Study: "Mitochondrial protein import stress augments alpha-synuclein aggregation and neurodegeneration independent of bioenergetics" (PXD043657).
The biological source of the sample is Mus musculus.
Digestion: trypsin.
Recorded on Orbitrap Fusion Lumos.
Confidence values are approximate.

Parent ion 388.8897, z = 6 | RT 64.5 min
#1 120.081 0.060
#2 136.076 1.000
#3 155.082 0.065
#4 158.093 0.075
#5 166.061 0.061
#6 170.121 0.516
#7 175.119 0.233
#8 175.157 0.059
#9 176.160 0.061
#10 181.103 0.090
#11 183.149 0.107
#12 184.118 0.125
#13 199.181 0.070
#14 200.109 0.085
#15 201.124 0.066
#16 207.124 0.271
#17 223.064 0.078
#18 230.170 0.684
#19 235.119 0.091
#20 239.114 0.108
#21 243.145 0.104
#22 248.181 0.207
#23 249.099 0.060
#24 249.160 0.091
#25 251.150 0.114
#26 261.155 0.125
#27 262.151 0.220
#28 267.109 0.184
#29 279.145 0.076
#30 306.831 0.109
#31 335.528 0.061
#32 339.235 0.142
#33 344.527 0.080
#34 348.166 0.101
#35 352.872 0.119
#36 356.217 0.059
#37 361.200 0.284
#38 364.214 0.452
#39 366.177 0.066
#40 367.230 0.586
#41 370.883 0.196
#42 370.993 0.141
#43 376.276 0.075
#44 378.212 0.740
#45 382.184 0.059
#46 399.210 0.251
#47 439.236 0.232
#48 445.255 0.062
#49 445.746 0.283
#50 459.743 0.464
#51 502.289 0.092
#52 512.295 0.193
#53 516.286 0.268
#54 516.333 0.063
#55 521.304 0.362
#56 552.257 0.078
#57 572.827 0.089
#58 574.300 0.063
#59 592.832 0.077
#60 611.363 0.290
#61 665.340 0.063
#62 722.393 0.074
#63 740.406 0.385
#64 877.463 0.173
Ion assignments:
136.076,Y immonium
155.082,internal-PG
158.093,y1-NH3
175.119,y1
184.118,b1 2+
200.109,y3 2+
207.124,internal-PH-CO
230.170,whole tag
235.119,internal-PH
239.114,internal-HE-CO
249.099,internal-HE-H2O
251.150,internal-IH
261.155,b3 2+
262.151,y2
267.109,internal-HE
306.831,b6 3+
339.235,a1
344.527,b7 3+
348.166,internal-HEV-H2O
366.177,internal-HEV
367.230,b1
378.212,b5 2+
382.184,y3-NH3
399.210,y3
439.236,y7 2+
445.255,internal-PPIH
459.743,b6 2+
512.295,y4
516.286,b7 2+
521.304,b3
552.257,internal-PGPHY
572.827,b8 2+
574.300,internal-PPIHE
592.832,y10 2+
611.363,y5
665.340,internal-PGPHYL
722.393,y6-H2O
740.406,y6
877.463,y7
Best candidate: (+229.16)-HPGPHYLLPPIHEVIHSR [0.99]
Theoretical neutral mass: 2327.2854 Da; From protein: Hyaluronan and proteoglycan link protein 2 (Hapln2, Q9ESM3); Location: 32-49; Cleavage: one end was not made by the enzyme; Order not shown by the fragments: P2-G3, P4-H5, P9-I11